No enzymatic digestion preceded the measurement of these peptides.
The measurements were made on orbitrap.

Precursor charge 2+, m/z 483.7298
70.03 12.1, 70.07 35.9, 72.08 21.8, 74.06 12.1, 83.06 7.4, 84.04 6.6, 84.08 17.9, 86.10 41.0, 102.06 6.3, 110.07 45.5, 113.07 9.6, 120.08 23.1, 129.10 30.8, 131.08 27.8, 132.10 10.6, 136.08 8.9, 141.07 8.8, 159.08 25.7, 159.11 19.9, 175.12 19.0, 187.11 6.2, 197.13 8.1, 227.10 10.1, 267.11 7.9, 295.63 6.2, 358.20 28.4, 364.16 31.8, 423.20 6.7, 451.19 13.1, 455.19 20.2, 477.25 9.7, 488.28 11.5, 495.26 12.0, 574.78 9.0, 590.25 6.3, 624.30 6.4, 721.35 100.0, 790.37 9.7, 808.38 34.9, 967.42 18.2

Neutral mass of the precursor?
From (m/z − 1.00728) × 2 we get 965.445 Da.

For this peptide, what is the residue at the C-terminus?
Leucine or isoleucine, i.e. L/I.

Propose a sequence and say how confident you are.
ASSPEHPEL
Certainty: 99%
Lower-ranked matches: nothing close

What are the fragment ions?
y6 at 721.35, imm(H) at 110.07, imm(L/I) at 86.10, imm(P) at 70.07, y7 at 808.38, internal PEH at 364.16, y3 at 358.20, a2 at 131.08, b2 at 159.08, internal SPEH at 451.19, y4 at 495.26, y1 at 132.10, internal PE at 227.10, y4-H2O at 477.25, y7-H2O at 790.37, b2-H2O at 141.07, internal EH at 267.11, imm(E-H2O) at 84.04, y5 at 624.30, internal PEHPE at 590.25, imm(E) at 102.06

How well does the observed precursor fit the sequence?
The computed m/z is 483.7300; the error is therefore -0.4 ppm.